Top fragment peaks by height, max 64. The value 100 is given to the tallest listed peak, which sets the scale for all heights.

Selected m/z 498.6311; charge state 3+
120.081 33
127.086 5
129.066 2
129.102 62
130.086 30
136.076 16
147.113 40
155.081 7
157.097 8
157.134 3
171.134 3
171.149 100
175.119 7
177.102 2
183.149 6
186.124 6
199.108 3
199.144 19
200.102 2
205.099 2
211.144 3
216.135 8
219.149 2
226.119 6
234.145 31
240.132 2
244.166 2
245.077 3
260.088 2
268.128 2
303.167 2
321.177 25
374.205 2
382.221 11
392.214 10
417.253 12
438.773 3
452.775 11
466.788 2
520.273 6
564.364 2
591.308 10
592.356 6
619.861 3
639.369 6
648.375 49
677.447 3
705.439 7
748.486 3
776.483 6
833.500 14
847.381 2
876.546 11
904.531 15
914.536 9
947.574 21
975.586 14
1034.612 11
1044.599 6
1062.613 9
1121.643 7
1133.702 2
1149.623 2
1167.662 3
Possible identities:
#1 VVGPARPLLAGAASSK 99%
PTMs: none; Chemical formula: C66H116N20O19; Monoisotopic mass: 1492.8726 Da; Precursor mass error: -0.7 ppm; Intensity explained: 64%; Protein match: Uncharacterized protein (TDE_0063, Q73RM5); Order not shown by the fragments: P4-R6, P7-L9, G11-A12
Fragment matches:
internal-GP-CO: 127.086
internal-AG: 129.066
y1-H2O: 129.102
y1-NH3: 130.086
y1: 147.113
internal-GP: 155.081
internal-VG: 157.097
a2: 171.149
internal-PL-CO: 183.149
b2: 199.144
internal-AGA: 200.102
internal-PL: 211.144
y2-H2O: 216.135
internal-GPA: 226.119
y2: 234.145
y3-H2O: 303.167
y3: 321.177
y4-H2O: 374.205
internal-GPAR: 382.221
y4: 392.214
y6: 520.273
y7: 591.308
y13 2+: 619.861
y14-H2O 2+: 639.369
y14 2+: 648.375
y10: 914.536

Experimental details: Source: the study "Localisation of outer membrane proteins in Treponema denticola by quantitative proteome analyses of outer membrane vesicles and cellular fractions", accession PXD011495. This one is from Treponema denticola ATCC 35405. The sample: strain: ATCC 35405. Digestion was done with trypsin. Data were collected on Q Exactive.